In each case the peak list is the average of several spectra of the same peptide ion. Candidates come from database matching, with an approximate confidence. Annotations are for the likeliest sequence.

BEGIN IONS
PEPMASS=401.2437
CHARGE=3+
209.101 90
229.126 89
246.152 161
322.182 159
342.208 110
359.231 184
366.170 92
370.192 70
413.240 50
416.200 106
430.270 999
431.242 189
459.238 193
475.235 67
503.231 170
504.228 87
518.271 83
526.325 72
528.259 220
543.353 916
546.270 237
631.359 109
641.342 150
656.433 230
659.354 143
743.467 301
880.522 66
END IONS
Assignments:
y2: 246.152
y3: 359.231
y4: 430.270
y5: 543.353
y6: 656.433
y7: 743.467
y8: 880.522
b2: 209.101
b3: 322.182
b4: 459.238
b5: 546.270
b6: 659.354
y2-NH3: 229.126
y3-NH3: 342.208
y4-NH3: 413.240
y5-NH3: 526.325
b5-H2O: 528.259
b6-H2O: 641.342
a4: 431.242
a5: 518.271
a6: 631.359
internal HLHS: 475.235
Candidate peptides:
* AHLHSLLALAR (prob. 0.99)
Explained intensity: 90%
Order not fixed by the main ion series: A1-H2, A10-R11

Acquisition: Species sampled: Zea mays. MS2 fragmentation method: CID.